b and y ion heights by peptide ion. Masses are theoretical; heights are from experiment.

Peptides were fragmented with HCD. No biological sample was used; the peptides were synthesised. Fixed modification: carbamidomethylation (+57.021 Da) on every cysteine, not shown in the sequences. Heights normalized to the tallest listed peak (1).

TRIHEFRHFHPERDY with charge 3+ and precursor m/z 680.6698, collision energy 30
182.081=0.030 (y1)
258.156=0.020 (b2)
453.209=0.020 (y3)
470.759=0.050 (b7²⁺)
508.299=0.010 (b4)
539.289=0.020 (b8²⁺)
550.749=0.030 (y8²⁺)
612.823=0.020 (b9²⁺)
637.342=0.110 (b5)
679.305=0.070 (y5)
681.352=1.000 (b10²⁺)
702.334=0.210 (y10²⁺)
766.855=0.010 (y11²⁺)
794.400=0.040 (b12²⁺)
816.363=0.030 (y6)
835.385=0.030 (y12²⁺)
891.927=0.060 (y13²⁺)
940.511=0.010 (b7)
963.432=0.010 (y7)
1100.491=0.030 (y8)

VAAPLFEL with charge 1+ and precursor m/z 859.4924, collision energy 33
171.113=0.100 (b2)
242.150=0.150 (b3)
261.145=0.050 (y2)
339.203=0.180 (b4)
408.213=0.290 (y3)
452.287=0.200 (b5)
599.355=0.120 (b6)
618.350=1.000 (y5)
689.387=0.210 (y6)
728.398=0.040 (b7)

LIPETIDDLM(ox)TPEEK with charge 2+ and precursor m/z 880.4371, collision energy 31
147.113=0.140 (y1)
227.175=0.120 (b2)
276.155=0.220 (y2)
502.251=0.980 (y4)
603.298=0.230 (y5)
750.334=0.210 (y6)
767.353=1.000 (y13²⁺)
863.418=0.200 (y7)
978.445=0.210 (y8)
1093.472=0.460 (y9)
1206.556=0.360 (y10)
1307.604=0.480 (y11)
1436.646=0.130 (y12)
1533.699=0.130 (y13)

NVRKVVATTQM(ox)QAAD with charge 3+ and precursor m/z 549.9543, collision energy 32
134.045=0.407 (y1)
205.082=0.500 (y2)
384.248=0.037 (b7²⁺)
434.772=0.056 (b8²⁺)
485.296=0.111 (b9²⁺)
549.325=1.000 (b10²⁺)
622.843=0.593 (b11²⁺)
686.872=0.593 (b12²⁺)
696.452=0.093 (b6)
722.390=0.148 (b13²⁺)
767.489=0.074 (b7)
868.536=0.074 (b8)
1097.643=0.056 (b10)

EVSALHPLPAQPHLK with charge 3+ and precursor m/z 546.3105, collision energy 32
147.113=0.080 (y1)
229.118=0.130 (b2)
247.658=0.090 (y4²⁺)
260.197=0.140 (y2)
395.732=0.380 (y7²⁺)
397.256=0.130 (y3)
452.274=0.010 (y8²⁺)
494.309=0.990 (y4)
500.271=0.010 (b5)
500.801=0.050 (y9²⁺)
508.282=0.030 (b10²⁺)
569.330=0.250 (y10²⁺)
622.367=0.080 (y5)
625.872=0.070 (y11²⁺)
637.330=0.030 (b6)
661.391=0.090 (y12²⁺)
693.404=0.190 (y6)
704.907=0.950 (y13²⁺)
734.383=0.040 (b7)
754.441=0.050 (y14²⁺)
790.457=0.770 (y7)
847.467=0.020 (b8)
903.541=0.070 (y8)
1000.594=1.000 (y9)
1015.557=0.020 (b10)
1137.653=0.020 (y10)